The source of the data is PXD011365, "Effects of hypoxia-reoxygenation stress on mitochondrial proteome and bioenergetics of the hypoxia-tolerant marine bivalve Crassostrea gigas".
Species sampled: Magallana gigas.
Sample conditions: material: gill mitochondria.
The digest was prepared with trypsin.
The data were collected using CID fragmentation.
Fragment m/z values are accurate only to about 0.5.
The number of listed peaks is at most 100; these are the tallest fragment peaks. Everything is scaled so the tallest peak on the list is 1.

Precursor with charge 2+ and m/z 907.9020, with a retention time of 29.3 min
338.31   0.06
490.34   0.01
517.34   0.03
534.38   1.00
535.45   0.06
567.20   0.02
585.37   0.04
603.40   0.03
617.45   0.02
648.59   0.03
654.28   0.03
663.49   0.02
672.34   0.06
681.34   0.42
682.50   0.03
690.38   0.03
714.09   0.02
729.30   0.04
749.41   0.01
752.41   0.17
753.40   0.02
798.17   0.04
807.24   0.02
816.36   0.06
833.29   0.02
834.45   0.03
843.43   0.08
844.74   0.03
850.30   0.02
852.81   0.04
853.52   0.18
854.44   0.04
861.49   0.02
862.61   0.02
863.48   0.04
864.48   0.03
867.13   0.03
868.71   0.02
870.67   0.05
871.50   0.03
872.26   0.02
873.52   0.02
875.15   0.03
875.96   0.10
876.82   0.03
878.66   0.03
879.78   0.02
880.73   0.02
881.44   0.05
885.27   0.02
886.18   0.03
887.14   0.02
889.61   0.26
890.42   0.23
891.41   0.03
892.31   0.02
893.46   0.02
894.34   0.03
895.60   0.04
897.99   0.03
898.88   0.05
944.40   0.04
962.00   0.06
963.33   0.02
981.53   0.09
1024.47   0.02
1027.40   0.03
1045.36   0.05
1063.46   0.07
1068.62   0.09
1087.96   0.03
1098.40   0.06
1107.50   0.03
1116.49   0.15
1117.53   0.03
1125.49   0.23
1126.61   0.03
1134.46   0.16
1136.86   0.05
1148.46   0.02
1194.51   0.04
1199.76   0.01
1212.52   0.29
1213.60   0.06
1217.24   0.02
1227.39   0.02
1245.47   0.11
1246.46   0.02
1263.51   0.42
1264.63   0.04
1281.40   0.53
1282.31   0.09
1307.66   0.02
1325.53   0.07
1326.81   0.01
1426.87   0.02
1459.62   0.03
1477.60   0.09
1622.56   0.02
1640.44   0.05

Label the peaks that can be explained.
338.31  y2 +M[+31.9898]R
534.38  y4 +PV
681.34  y5 +M[+15.9949]
752.41  y6 +A
853.52  y7 +T
981.53  y8 +Q
1068.62  y9 +S
1125.49  y10 +G
1212.52  y11 +S
1325.53  y12 +L
603.40  b6
690.38  b7 +S
834.45  b9 +GS
1063.46  b11 +QT
1134.46  b12 +A
1281.40  b13 +M[+15.9949]
1477.60  b15 +PV
517.34  y4-17
1107.50  y10-18
1194.51  y11-18
585.37  b6-18
672.34  b7-18
729.30  b8-18
816.36  b9-18
944.40  b10-18
1045.36  b11-18
1116.49  b12-18
1263.51  b13-18
1459.62  b15-18
898.88  p-18(2+)
535.45  y4 isotope
682.50  y5 isotope
753.40  y6 isotope
854.44  y7 isotope
1126.61  y10 isotope
1213.60  y11 isotope
1282.31  b13 isotope

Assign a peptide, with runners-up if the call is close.
SDDATLSGSQTAM[+15.9949]PVM[+31.9898]R (90%)

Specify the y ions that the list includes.
y2, y4, y5, y6, y7, y8, y9, y10, y11 and y12.

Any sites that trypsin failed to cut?
There are none.